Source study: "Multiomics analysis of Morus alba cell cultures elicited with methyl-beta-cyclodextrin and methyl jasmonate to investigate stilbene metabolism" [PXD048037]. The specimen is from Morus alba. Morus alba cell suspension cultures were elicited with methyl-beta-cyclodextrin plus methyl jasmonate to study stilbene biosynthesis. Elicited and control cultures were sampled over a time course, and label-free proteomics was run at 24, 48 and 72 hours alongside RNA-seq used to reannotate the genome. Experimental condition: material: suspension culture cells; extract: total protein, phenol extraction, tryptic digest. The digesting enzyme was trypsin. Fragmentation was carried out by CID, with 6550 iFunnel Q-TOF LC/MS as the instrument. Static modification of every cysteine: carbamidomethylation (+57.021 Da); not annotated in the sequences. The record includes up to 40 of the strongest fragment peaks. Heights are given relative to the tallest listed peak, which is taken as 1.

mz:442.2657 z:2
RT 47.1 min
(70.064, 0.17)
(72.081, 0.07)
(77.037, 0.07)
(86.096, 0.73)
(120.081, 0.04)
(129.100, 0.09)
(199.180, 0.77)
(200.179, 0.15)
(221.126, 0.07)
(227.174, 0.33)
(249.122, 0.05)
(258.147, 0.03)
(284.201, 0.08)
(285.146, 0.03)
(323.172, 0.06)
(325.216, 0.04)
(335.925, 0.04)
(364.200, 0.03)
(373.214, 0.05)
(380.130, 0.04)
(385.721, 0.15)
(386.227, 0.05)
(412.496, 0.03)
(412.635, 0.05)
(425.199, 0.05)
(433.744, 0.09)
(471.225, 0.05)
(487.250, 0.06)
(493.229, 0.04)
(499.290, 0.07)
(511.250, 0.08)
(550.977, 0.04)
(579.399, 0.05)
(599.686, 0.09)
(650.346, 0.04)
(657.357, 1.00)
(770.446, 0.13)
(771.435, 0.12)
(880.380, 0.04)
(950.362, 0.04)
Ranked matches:
1. LLGLNPEK - almost certain
Elemental formula: C40H70N10O12 | Precursor error: -0.7 ppm | Intensity explained: 67% | Bonds covered: 5 of 7 | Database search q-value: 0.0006
Peak identities: 70.064: imm. P | 86.096: imm. L/I | 199.180: a2 | 227.174: b2 | 258.147: y2-18 | 284.201: b3 | 373.214: y3 | 385.721: y7(2+) | 487.250: y4 | 657.357: y6 | 770.446: y7